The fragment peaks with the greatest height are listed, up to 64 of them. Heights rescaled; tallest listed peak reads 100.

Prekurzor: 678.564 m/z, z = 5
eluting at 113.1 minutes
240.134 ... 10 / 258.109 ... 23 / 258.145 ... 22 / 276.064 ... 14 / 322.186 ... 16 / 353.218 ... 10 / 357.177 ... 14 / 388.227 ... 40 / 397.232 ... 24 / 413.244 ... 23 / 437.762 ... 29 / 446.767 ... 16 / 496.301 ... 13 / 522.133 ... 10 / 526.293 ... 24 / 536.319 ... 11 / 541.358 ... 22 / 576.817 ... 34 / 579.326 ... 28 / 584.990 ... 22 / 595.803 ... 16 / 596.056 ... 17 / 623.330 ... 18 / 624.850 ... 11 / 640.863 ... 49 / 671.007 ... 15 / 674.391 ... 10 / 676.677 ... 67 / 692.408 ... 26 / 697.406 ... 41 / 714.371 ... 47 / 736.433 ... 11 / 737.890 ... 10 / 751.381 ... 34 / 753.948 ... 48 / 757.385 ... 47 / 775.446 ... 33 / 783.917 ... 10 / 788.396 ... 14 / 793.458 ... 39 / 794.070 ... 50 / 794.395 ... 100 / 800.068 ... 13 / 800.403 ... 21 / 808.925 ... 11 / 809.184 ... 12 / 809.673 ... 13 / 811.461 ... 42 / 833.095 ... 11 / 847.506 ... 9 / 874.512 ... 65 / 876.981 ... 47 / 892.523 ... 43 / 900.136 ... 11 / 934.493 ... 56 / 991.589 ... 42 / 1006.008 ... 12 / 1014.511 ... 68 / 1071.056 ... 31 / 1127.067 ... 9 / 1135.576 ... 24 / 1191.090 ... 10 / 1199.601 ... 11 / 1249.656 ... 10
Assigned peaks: y4 541.36, y6^2 413.24, y8^2 526.29, y9^2 576.82, y10^2 640.86, y11^2 697.41, y12^2 753.95, y13^2 811.46, y14^2 876.98, y14^3 584.99, y15^2 934.49, y15^3 623.33, y16^2 1014.51, y16^3 676.68, y17^2 1071.06, y17^3 714.37, y18^2 1135.58, y18^3 757.39, y19^2 1199.60, y19^3 800.07, y20^3 833.10, b2 258.15, b5 579.33, b6 692.41, b7 793.46, b7^2 397.23, b8 892.52, b8^2 446.77, b9 991.59, b9^2 496.30, b11^2 624.85, y18-NH3^2 1127.07, y19-NH3^2 1191.09, b2-H2O 240.13, b3-H2O 353.22, b6-H2O 674.39, b7-H2O 775.45, b7-H2O^2 388.23, b8-H2O 874.51, b8-H2O^2 437.76, internal QE 258.11, internal C(+57.02)D 276.06, internal LAH 322.19, internal VQE 357.18, internal C(+57.02)DMD 522.13, y19^3 isotope 800.40
Putative IDs: {"(+57.02)-VTLAHLTVVQELC(+57.02)DMDLLKTPEHFPIRR": 0.70}

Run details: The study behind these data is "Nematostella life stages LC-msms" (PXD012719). This sample is of Nematostella vectensis origin. Digestion was done with trypsin. For these measurements the instrument was Q Exactive and fragmentation was done by HCD.